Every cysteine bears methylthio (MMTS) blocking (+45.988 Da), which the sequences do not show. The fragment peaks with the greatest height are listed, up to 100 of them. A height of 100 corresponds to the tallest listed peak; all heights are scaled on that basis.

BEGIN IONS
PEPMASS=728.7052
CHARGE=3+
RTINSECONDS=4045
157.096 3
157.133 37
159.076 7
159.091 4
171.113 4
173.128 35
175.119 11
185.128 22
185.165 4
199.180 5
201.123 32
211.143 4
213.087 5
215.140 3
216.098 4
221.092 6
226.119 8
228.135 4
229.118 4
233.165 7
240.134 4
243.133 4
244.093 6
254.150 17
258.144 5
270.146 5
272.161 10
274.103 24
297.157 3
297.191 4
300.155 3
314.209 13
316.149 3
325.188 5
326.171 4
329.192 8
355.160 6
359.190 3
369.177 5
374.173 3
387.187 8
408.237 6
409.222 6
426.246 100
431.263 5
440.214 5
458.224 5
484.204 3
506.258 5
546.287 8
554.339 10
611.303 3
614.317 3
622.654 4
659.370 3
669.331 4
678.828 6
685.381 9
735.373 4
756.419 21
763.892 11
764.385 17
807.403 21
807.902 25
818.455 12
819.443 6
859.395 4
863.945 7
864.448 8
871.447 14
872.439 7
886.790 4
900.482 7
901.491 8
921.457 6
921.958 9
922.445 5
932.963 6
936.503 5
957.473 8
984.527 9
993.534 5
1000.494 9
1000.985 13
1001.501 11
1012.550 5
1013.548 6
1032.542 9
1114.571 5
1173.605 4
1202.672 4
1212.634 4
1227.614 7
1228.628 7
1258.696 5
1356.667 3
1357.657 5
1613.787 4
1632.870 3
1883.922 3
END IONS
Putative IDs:
1. ALSADLSGLENELDAMKPPGR (firm, 99%)
Modifications: none | Chemical formula: C92H154N26O33S | Theoretical neutral mass: 2183.0892 Da | Error: +2.1 ppm | Share of listed intensity explained: 66% | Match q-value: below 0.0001 | Protein: LOW QUALITY PROTEIN: microtubule-actin cross-linking factor 1, isoforms 1/2/3/5 (LOC103512109, A0A3Q0J321) | Position in protein: 5847-5867 | Protein's organism: Diaphorina citri | Order not shown by the fragments: A1-L2, N11-E12, P19-G20
Marked peaks:
157.133: a(2)
159.076: int SA
171.113: int GL
173.128: int LS-CO
175.119: y(1)
185.128: b(2)
201.123: int LS
215.140: int LE-CO
216.098: int EN-CO
229.118: int DL
240.134: int LSG-H2O
243.133: int LE
244.093: int EN
254.150: b(3)-H2O
258.144: int LSG
272.161: b(3)
274.103: int SAD
300.155: int ADL
316.149: int DLS
325.188: b(4)-H2O
329.192: y(3)
387.187: int LSAD
408.237: y(4)-H2O
409.222: y(4)-NH3
426.246: y(4)
440.214: b(5)-H2O
458.224: b(5)
554.339: y(5)
614.317: y(11)++
678.828: y(12)++
685.381: y(6)
735.373: y(13)++
756.419: y(7)
763.892: y(14)++
807.403: y(15)++
807.902: y(15)++ isotope
863.945: y(16)++
864.448: y(16)++ isotope
871.447: y(8)
921.457: y(17)++
921.958: y(17)++ isotope
957.473: b(10)
984.527: y(9)
1000.494: y(19)++
1227.614: y(11)
1228.628: y(11) isotope
1356.667: y(12)
1613.787: y(15)

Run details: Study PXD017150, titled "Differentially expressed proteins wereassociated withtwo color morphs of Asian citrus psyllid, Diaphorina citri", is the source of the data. Sample: Diaphorina citri. The digestion used trypsin. Instrument: Q Exactive.